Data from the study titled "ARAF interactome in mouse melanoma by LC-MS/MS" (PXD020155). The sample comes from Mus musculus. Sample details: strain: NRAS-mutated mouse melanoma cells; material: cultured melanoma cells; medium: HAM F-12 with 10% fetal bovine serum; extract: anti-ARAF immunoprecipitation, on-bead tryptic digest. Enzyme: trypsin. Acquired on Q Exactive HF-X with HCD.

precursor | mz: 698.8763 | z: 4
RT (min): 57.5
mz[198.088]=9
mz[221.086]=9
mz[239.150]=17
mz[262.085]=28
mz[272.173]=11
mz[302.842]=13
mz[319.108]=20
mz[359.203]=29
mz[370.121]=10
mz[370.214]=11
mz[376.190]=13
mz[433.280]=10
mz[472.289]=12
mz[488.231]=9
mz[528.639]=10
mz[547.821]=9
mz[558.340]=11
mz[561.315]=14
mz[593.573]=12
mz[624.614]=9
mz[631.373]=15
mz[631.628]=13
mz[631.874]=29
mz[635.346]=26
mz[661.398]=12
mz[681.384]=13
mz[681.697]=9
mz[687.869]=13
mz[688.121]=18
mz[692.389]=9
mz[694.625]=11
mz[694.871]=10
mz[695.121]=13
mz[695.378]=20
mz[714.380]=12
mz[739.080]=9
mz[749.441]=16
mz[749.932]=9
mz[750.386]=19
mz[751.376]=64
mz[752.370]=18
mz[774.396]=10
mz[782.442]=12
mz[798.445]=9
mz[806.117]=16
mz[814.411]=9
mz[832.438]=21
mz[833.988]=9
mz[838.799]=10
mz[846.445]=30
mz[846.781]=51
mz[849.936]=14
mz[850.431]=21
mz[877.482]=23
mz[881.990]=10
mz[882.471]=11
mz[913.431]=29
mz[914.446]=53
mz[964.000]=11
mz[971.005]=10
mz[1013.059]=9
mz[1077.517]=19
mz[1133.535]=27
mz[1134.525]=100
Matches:
* VRPTREILEFPARDVYVPNTTYR (prob. 0.90)
Modifications: none; Mass error: -0.3 ppm; Cleavages seen: 7 of 22; Source protein: Dedicator of cytokinesis protein 7 (Dock7, Q8R1A4); Protein positions: 539-561; Protein's organism: Mus musculus; Order taken from the database: V1-R2, P3-E6, F10-Y16, P18-R23
Interpreted peaks: 751.38 (y6) | 376.19 (y6 2+) | 850.43 (y7 +V) | 849.94 (y14 2+) | 914.45 (y15 2+ +E) | 971.01 (y16 2+ +L) | 846.45 (y21 3+) | 370.21 (b6 2+) | 547.82 (b9 2+ +ILE) | 681.38 (b17 3+) | 832.44 (y7-H2O) | 239.15 (b2-NH3) | 881.99 (b15-NH3 2+) | 1013.06 (b17-NH3 2+) | 694.63 (precursor-NH3 4+) | 694.87 (precursor-NH3 4+ M+1) | 695.12 (precursor-NH3 4+ M+2) | 695.38 (precursor-NH3 4+ M+3) | 846.78 (y21 3+ M+1)
Another precursor seems to contribute: NM[Oxidation]GYYDYISPR/2 at m/z 697.81, with 262.09 (b2) | 272.17 (y2) | 319.11 (b3) | 359.20 (y3) | 472.29 (y4) | 1133.54 (y9)